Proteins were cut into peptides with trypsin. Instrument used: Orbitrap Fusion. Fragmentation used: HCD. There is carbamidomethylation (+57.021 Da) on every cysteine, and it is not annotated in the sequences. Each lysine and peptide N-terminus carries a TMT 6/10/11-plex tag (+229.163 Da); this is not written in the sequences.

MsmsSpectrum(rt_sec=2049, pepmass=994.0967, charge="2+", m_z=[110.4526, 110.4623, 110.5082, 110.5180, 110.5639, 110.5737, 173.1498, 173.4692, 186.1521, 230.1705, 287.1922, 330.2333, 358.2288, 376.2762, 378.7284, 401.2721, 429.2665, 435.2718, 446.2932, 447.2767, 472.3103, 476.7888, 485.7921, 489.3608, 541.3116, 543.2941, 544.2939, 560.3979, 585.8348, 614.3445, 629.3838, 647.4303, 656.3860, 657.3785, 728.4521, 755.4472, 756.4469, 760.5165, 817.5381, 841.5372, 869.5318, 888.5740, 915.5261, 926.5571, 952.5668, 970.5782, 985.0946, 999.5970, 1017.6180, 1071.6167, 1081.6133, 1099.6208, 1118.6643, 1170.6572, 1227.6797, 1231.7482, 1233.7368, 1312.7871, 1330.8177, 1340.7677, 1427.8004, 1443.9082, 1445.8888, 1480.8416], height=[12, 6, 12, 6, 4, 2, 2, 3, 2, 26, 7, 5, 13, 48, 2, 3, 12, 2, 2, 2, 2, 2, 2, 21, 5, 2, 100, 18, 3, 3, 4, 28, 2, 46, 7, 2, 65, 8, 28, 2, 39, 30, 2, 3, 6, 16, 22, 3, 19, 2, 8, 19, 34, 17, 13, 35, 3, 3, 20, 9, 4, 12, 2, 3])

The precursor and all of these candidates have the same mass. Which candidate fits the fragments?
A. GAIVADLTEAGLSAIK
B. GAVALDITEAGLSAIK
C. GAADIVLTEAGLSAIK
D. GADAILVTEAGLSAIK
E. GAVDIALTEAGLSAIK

Pick C, GAADIVLTEAGLSAIK.

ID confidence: high
Ions assigned:
230.17 → cleaved tag
287.19 → b1
330.23 → a2
358.23 → b2
376.28 → y1
401.27 → a3
429.27 → b3
489.36 → y2
544.29 → b4
560.40 → y3
629.38 → a5
647.43 → y4
657.38 → b5
728.45 → a6
756.45 → b6
760.52 → y5
817.54 → y6
841.54 → a7
869.53 → b7
888.57 → y7
952.57 → b8-H2O
970.58 → b8
985.09 → parent-H2O++
999.60 → y8-H2O
1017.62 → y8
1081.61 → b9-H2O
1099.62 → b9
1118.66 → y9
1170.66 → b10
1227.68 → b11
1231.75 → y10
1330.82 → y11
1340.77 → b12
1427.80 → b13
1443.91 → y12